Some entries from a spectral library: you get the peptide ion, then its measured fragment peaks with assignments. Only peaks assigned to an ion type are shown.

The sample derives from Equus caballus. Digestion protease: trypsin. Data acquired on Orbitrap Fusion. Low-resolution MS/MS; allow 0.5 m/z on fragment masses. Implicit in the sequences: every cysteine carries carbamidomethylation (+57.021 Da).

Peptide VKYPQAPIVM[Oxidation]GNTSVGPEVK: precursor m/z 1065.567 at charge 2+
529.3[15] = y5
616.4[12] = b5
687.4[14] = b6
870.7[100] = y17 2+
897.7[10] = b8
952.2[64] = y18 2+
987.5[13] = y10
1056.8[17] = parent-H2O 2+
1134.6[10] = y11
1443.8[47] = y14
1444.8[32] = y14 isotope
1514.8[10] = y15
1601.9[11] = b15
1602.8[10] = b15 isotope
1739.9[10] = y17
1740.9[9] = y17 isotope
Est. probability: 0.99

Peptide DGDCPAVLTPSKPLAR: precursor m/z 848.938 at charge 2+
456.3[18] = y4
625.6[34] = y12 2+
705.5[85] = y13 2+
715.2[32] = b7
768.6[78] = y7
769.5[27] = y7 isotope
791.5[85] = y15 2+
828.5[29] = b8
839.7[52] = parent-H2O 2+
869.6[75] = y8
870.5[24] = y8 isotope
929.5[18] = b9
982.7[100] = y9
983.6[39] = y9 isotope
1081.7[30] = y10
1249.7[19] = y12
Est. probability: 0.99

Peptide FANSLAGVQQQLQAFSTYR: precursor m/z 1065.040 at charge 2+
526.3[55] = y4
743.5[45] = b8-NH3
744.4[46] = y6
872.4[60] = y7
1056.2[44] = parent-H2O 2+
1113.5[56] = y9
1144.5[43] = b11
1241.7[45] = y10
1369.7[100] = y11
1370.7[64] = y11 isotope
1525.8[55] = y13
1603.8[43] = b15
Est. probability: 0.99